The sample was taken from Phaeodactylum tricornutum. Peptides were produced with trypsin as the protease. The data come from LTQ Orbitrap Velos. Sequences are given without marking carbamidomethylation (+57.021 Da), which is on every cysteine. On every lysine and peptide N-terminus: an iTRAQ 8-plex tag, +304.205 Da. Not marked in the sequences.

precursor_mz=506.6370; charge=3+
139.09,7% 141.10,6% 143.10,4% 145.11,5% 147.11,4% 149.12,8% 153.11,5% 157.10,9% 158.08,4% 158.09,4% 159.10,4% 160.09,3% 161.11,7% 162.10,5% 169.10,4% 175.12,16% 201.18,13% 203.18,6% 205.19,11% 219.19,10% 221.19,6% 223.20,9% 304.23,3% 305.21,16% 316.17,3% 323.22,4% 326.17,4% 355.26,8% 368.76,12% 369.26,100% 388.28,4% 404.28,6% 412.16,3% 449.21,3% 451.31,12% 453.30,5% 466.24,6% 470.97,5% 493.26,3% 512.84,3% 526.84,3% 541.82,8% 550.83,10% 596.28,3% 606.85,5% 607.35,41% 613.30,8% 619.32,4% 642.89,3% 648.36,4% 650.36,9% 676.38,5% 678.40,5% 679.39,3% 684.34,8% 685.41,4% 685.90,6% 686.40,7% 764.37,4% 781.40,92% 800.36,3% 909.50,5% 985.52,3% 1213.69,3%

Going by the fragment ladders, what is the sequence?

Precursor m/z = 506.6370, charge = 3+, neutral mass = 1516.889 Da.

Take water plus a proton (19.018) as the start and read the y series from the C-terminus:
y1 175.12: +156.10 = R
y 466.24: +291.12 = possibly Q + Y
y 613.30: +147.06 = F
y 684.34: +71.04 = A
y 781.40: +97.06 = P
Spacing between the final y ion and MH+: 736.50 = K(+304.21) with the terminal +304.21

Putting the steps together: KPAF<gap 291.12>R. This is not a full sequence.

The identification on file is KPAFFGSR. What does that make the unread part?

FGS accounts for the 291.12 gap (calc. 291.122).
The whole peptide comes to 1516.898 Da, against 1516.889 measured.

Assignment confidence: very high
What each peak is: 369.26 = b(1)(2+) | 781.40 = y(7) | 175.12 = y(1) | 305.21 = whole tag | 613.30 = y(5) | 684.34 = y(6) | 466.24 = y(4) | 453.30 = b(3)(2+) | 169.10 = internal PA | 764.37 = y(7)-NH3 | 158.09 = y(1)-NH3 | 449.21 = y(4)-NH3 | 526.84 = b(4)(2+) | 596.28 = y(5)-NH3 | 160.09 = y(3)(2+)